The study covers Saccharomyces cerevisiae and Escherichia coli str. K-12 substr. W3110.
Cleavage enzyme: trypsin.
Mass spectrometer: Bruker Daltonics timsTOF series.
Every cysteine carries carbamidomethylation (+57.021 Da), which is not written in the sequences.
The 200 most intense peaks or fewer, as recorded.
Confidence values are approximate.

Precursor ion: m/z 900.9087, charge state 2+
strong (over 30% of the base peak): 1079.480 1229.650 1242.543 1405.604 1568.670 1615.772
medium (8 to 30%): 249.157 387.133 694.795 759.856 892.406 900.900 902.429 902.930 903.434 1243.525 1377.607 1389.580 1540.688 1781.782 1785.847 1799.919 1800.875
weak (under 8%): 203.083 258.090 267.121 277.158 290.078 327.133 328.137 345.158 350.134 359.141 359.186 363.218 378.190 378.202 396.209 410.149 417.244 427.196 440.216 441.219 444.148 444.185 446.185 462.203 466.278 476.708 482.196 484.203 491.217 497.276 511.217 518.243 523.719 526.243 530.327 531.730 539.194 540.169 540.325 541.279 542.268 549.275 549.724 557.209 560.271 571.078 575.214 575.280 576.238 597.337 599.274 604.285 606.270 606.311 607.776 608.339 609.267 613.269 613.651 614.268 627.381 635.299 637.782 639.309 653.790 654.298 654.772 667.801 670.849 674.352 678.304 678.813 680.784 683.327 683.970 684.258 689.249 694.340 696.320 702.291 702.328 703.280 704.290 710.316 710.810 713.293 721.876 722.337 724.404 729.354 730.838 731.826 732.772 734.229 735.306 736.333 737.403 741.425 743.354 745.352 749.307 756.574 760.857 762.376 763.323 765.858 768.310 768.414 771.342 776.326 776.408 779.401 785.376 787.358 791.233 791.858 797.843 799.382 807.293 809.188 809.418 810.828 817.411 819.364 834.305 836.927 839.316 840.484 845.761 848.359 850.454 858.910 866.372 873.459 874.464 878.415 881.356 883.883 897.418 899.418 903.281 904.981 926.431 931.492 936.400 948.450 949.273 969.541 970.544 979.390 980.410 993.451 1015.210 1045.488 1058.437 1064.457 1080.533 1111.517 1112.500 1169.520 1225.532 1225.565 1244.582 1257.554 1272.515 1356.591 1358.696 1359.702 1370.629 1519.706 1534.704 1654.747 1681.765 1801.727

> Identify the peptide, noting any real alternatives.
1) MYGEKQENVYYYIT (almost certain)

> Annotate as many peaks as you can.
350.134  internal YGE
378.202  y3-H2O
396.209  y3
440.216  internal YYI
441.219  internal YYI+i
482.196  b8-NH3(2+)
531.730  b9-NH3(2+)
609.267  b5
694.795  b11-NH3(2+)
722.337  y5
776.326  b12-NH3(2+)
848.359  b7-H2O
866.372  b7
980.410  b8
1079.480  b9
1242.543  b10
1377.607  a11
1405.604  b11
1568.670  b12
1681.765  b13

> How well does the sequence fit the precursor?
The error is -2.7 ppm, given a calculated m/z of 900.9111.